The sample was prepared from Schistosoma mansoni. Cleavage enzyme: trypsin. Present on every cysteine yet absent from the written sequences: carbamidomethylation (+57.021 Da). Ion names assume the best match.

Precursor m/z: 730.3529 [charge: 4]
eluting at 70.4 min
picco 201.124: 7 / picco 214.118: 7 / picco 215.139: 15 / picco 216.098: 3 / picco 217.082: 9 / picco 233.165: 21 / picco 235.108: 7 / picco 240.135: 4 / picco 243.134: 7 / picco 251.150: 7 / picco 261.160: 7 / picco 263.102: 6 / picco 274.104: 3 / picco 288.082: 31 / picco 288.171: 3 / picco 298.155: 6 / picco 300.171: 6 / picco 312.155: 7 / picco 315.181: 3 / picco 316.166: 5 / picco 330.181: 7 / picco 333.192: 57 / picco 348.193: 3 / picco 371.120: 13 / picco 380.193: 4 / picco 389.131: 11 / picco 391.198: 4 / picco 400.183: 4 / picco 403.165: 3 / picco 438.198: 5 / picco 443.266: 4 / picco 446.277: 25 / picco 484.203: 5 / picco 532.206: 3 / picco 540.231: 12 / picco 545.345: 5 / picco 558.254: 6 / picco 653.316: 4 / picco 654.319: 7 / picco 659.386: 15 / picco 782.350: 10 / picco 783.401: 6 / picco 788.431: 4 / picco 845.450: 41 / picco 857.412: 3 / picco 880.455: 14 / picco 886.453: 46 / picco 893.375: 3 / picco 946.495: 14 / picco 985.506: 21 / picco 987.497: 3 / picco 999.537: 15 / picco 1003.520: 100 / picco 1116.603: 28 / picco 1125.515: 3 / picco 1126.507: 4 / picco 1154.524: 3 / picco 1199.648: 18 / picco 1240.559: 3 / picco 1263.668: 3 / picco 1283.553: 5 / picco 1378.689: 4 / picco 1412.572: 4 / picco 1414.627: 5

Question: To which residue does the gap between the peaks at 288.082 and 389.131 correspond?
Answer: The difference is 101.049, which corresponds to threonine (T), residue mass 101.048.

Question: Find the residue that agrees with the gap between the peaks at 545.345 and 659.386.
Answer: The match is asparagine (N): gap 114.041, residue mass 114.043.

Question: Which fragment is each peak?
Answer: 333.192 is y2 +WK | 446.277 is y3 +I | 545.345 is y4 +V | 659.386 is y5 +N | 788.431 is y6 +E | 845.450 is y7 +G | 946.495 is y8 +T | 1003.520 is y9 +G | 1116.603 is y10 +I | 1263.668 is y11 +F | 1378.689 is y12 +D | 288.082 is b3 +N(deam)GD | 389.131 is b4 +T | 1283.553 is b11 | 315.181 is y2-H2O | 316.166 is y2-NH3 | 985.506 is y9-H2O | 371.120 is b4-H2O | 484.203 is b5-H2O | 893.375 is b15-NH3^2 | 214.118 is int. NV | 215.139 is int. TL | 216.098 is int. GTG | 217.082 is int. DT | 233.165 is int. FI-CO | 235.108 is int. DF-CO | 243.134 is int. LE | 251.150 is int. LH | 261.160 is int. FI | 263.102 is int. DF | 274.104 is int. GDT | 300.171 is int. IW | 380.193 is int. ELH | 391.198 is int. KDF | 400.183 is int. GENV | 403.165 is int. CEL | 532.206 is int. CELE

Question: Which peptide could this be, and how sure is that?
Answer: N(deam)GDTLELHCELEKDFIGTGENVIWK
Certainty: confident, 98%
Close rivals: nothing close

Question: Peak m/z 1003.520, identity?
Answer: The ion observed at m/z 1003.520 is y9. It represents the last 9 residues (GTGENVIWK), charge 1+.

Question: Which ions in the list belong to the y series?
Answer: y2, y3, y4, y5, y6, y7, y8, y9, y10, y11 and y12.

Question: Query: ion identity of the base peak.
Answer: m/z 1003.520 is assigned as y9, that is, the last 9 residues (GTGENVIWK), charge 1+.

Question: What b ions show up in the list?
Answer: b3, b4 and b11.